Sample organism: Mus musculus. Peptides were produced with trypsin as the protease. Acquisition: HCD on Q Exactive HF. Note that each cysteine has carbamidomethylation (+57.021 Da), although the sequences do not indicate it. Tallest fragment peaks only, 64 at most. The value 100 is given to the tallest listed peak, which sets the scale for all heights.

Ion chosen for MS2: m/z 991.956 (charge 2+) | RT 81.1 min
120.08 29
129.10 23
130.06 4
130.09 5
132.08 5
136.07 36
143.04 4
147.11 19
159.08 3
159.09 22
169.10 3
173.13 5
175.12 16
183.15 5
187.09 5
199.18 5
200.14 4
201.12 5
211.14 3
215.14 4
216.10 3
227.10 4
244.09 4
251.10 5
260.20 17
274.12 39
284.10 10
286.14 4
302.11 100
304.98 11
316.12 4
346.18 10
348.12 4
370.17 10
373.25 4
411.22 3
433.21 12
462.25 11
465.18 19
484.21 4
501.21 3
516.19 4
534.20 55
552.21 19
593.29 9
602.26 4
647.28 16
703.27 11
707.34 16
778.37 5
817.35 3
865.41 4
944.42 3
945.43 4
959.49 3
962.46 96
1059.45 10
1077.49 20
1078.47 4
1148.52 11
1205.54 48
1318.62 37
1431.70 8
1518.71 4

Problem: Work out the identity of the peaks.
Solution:
mz,ion
147.11,y1 +K
260.20,y2 +L
462.25,y4 +SD
593.29,y5 +M
707.34,y6 +N
865.41,y8 +SA
962.46,y9 +P
1077.49,y10 +D
1148.52,y11 +A
1318.62,y13 +LG
1431.70,y14 +I
302.11,b2 +DW
465.18,b3 +Y
552.21,b4 +S
778.37,b6 +IL
1205.54,b11
129.10,y1-H2O
130.09,y1-NH3
945.43,y9-NH3
284.10,b2-H2O
534.20,b4-H2O
647.28,b5-H2O
274.12,a2
159.08,internal SA
173.13,internal SI-CO
201.12,internal SI
244.09,internal GAD
251.10,internal YS
370.17,internal PSAN
501.21,internal PSANM
136.07,immonium Y
159.09,immonium W

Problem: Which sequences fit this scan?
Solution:
#1 DWYSILGADPSANMSDLK	confident, 99%

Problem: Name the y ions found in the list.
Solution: y1, y2, y4, y5, y6, y8, y9, y10, y11, y13 and y14.

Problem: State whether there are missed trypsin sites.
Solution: No site was missed.

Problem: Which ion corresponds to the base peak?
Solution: m/z 302.11 is b2: the first 2 residues (DW), charge 1+.

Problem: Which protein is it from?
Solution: DnaJ homolog subfamily C member 24 (Dnajc24, Q91ZF0), residues 10 to 27.